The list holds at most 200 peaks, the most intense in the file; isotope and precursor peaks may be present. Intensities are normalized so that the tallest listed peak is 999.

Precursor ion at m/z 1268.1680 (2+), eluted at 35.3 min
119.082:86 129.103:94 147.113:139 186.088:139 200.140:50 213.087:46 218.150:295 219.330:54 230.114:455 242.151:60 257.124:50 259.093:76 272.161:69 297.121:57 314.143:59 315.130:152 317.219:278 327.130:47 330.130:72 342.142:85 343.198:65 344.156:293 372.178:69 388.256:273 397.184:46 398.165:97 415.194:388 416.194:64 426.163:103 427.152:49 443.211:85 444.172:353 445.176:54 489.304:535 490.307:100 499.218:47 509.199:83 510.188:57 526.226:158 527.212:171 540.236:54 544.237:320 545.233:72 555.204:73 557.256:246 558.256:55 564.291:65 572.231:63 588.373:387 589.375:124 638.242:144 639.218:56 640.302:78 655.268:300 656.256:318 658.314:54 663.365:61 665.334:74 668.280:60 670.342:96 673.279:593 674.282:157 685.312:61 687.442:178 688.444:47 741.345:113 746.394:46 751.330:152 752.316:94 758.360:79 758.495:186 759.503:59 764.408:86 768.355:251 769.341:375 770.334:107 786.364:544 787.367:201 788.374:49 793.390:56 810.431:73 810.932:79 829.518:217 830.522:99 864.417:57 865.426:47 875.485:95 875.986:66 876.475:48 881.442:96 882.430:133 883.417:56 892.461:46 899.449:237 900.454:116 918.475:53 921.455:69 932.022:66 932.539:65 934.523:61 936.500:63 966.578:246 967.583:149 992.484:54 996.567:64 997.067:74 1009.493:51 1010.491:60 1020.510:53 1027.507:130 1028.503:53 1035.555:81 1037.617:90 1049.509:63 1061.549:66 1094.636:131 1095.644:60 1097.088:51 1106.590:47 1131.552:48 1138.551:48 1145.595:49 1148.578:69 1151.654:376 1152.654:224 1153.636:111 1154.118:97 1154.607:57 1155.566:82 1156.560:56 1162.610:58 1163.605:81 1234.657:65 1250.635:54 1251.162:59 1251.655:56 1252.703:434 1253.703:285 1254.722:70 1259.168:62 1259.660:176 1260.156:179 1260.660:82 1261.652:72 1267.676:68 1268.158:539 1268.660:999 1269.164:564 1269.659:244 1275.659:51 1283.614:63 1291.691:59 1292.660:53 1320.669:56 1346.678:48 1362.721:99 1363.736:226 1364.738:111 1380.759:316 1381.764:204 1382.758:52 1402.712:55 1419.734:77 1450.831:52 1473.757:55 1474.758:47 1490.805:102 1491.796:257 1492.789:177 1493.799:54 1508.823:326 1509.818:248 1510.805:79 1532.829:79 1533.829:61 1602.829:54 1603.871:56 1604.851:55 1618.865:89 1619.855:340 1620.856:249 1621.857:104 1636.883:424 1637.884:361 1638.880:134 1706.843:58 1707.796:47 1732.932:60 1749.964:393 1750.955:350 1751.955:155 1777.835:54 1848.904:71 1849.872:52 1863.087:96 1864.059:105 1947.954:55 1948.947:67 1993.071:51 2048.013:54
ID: TQNAEEIIQQQTGGAHAAVVTAVAK
Reliability: high
Formula: C107H179N33O38
Mass error: +5.0 ppm
Bonds covered: 23 of 24
Observed mass: 2534.321 Da
Order not fixed by the main ion series: T1-Q2
Marked peaks: 129.103 y1-H2O, 147.113 y1, 186.088 int. NA, 200.140 y2-H2O, 213.087 b2-NH3, 218.150 y2, 230.114 b2, 242.151 int. IQ, 257.124 int. QQ, 259.093 int. EE, 272.161 int. VTA, 297.121 int. NAE-H2O, 315.130 int. NAE, 317.219 y3, 327.130 b3-NH3, 330.130 int. AEE, 343.198 int. TAVA, 344.156 b3, 372.178 int. EEI, 388.256 y4, 397.184 b4-H2O, 398.165 b4-NH3, 415.194 b4, 416.194 b4+i, 443.211 int. AEEI, 444.172 int. NAEE, 445.176 int. NAEE+i, 489.304 y5, 490.307 y5+i, 526.226 b5-H2O, 527.212 b5-NH3, 544.237 b5, 588.373 y6, 589.375 y6+i, 655.268 b6-H2O, 656.256 b6-NH3, 673.279 b6, 674.282 b6+i, 687.442 y7, 688.444 y7+i, 746.394 y16-NH3(2+), 768.355 b7-H2O, 769.341 b7-NH3, 786.364 b7, 787.367 b7+i, 788.374 b7+2i, 810.431 y17-NH3(2+), 810.932 y17-NH3(2+)+i, 829.518 y9, 830.522 y9+i, 875.485 y18(2+), 875.986 y18(2+)+i, 881.442 b8-H2O, 882.430 b8-NH3, 899.449 b8, 900.454 b8+i, 932.022 y19(2+), 966.578 y10, 967.583 y10+i, 1009.493 b9-H2O, 1010.491 b9-H2O+i, 1027.507 b9, 1028.503 b9+i, 1037.617 y11, 1094.636 y12, 1095.644 y12+i, 1151.654 y13, 1152.654 y13+i, 1155.566 b10, 1156.560 b10+i, 1252.703 y14, 1253.703 y14+i, 1259.168 parent-H2O(2+), 1259.660 parent-NH3(2+), 1260.156 parent-NH3(2+)+i, 1260.660 parent-NH3(2+)+2i, 1268.158 parent(2+), 1268.660 parent(2+)+i, 1269.164 parent(2+)+2i, 1269.659 parent(2+)+3i, 1283.614 b11, 1363.736 y15-NH3, 1364.738 y15-NH3+i, 1380.759 y15, 1381.764 y15+i, 1382.758 y15+2i, 1490.805 y16-H2O, 1491.796 y16-NH3, 1492.789 y16-NH3+i, 1493.799 y16-NH3+2i, 1508.823 y16, 1509.818 y16+i, 1618.865 y17-H2O, 1619.855 y17-NH3, 1620.856 y17-NH3+i, 1621.857 y17-NH3+2i, 1636.883 y17, 1637.884 y17+i, 1638.880 y17+2i, 1732.932 y18-NH3, 1749.964 y18, 1750.955 y18+i, 1751.955 y18+2i, 1777.835 b17, 1947.954 b19, 1948.947 b19+i

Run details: The digestion used trypsin. For these measurements the instrument was Q Exactive.